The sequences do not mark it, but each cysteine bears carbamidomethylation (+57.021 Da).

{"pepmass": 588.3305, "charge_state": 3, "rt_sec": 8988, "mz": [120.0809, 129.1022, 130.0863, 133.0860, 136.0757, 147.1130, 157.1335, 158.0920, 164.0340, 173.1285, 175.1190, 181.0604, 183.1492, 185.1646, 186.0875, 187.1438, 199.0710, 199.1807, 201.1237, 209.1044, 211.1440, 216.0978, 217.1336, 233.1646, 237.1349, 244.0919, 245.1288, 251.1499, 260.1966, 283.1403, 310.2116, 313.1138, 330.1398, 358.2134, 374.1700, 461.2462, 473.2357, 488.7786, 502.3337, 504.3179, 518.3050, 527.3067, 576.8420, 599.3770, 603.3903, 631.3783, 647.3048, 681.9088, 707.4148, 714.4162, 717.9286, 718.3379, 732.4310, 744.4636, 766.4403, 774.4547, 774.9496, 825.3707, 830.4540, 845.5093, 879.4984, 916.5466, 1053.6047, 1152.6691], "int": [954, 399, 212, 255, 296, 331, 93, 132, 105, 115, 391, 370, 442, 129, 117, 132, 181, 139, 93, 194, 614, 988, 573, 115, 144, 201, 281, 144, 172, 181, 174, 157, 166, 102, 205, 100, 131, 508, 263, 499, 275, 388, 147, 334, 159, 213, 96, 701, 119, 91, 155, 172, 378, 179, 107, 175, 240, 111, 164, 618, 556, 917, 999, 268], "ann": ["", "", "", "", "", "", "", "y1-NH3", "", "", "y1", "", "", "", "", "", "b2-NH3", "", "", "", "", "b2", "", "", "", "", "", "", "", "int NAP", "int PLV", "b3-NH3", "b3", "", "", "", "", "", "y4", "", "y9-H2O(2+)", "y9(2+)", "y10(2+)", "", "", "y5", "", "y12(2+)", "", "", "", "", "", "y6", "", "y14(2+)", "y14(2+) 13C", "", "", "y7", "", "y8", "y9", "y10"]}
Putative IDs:
1. SQNAPLVHATLETLLR, probability 99%
Mods: none
Molecular formula: C77H131N23O24
Theoretical neutral mass: 1761.9737 Da
Precursor error: -2.3 ppm
Matched intensity: 42%
Bonds covered: 11 of 15
Protein: Exportin-1 (XPO1, O14980)
Residues whose order the peaks leave open: S1-Q2, P5-L6, T13-L15

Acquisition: The sample comes from Homo sapiens. Sample conditions: run type: fraction series; strain: HEK293; material: cells; dose: 250 µg peptide; fraction: 06. MS/MS fragmentation: HCD.